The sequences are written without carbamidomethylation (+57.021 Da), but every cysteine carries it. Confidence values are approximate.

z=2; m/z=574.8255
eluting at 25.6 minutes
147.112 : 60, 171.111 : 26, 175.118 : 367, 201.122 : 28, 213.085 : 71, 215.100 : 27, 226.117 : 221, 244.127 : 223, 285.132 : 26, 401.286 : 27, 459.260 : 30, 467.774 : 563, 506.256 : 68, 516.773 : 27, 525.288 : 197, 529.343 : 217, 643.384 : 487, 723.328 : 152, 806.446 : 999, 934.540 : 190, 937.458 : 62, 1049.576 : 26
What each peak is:
  175.12 y1 +R
  401.29 y3 +LL
  529.34 y4 +Q
  643.38 y5 +N
  806.45 y6 +Y
  934.54 y7 +K
  467.77 y7^2+
  1049.58 y8 +N[Deamidated]
  525.29 y8^2+
  215.10 b2 +VN[Deamidated]
  506.26 b4 +KY
  459.26 y7-NH3^2+
  516.77 y8-NH3^2+
  244.13 internal N[Deamidated]K
Best candidate: VN[Deamidated]KYNQLLR
Conf.: 0.99
Modifications: deamidation on N2; Theoretical neutral mass: 1147.6350 Da; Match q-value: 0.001; Stretches of unproven order: none

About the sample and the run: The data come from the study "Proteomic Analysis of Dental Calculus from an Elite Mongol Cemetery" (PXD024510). Conditions of this sample: organism: Homo sapiens; material: dental calculus (archaeological); extract: SP3 protein extraction, trypsin digest. The proteins underwent trypsin digestion. The mass spectrometer used for acquisition was Q Exactive.